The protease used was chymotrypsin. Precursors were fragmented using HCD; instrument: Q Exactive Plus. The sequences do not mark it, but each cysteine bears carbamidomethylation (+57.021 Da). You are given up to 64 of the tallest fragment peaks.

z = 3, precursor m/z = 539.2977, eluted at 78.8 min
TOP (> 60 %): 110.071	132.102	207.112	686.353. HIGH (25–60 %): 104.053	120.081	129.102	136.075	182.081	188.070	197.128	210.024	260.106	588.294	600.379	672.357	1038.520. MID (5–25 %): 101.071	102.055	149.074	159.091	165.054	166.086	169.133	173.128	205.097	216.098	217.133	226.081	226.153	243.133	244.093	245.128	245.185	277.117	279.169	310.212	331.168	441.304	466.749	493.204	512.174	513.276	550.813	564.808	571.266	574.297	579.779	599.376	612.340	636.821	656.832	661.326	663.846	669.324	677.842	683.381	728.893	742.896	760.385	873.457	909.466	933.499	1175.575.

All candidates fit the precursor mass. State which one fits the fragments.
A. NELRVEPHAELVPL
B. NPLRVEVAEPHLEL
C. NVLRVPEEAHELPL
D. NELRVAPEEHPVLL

Final answer: D, NELRVAPEEHPVLL. Matched b and y ion counts: 8 for A, 2 for B, 2 for C and 15 for D.

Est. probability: 99%
Labelled peaks:
  132.102 y1
  110.071 imm. H
  686.353 b12^2
  588.294 b10^2
  1038.520 b9
  245.185 y2
  636.821 b11^2
  683.381 b6
  102.055 imm. E
  1175.575 b10
  677.842 b12-17^2
  933.499 y8
  742.896 b13^2
  493.204 internal-PEEH
  216.098 a2
  244.093 b2
  579.779 b10-17^2
  513.276 b4
  612.340 b5
  226.081 b2-18
  441.304 y4
  909.466 b8
  310.212 internal-PVL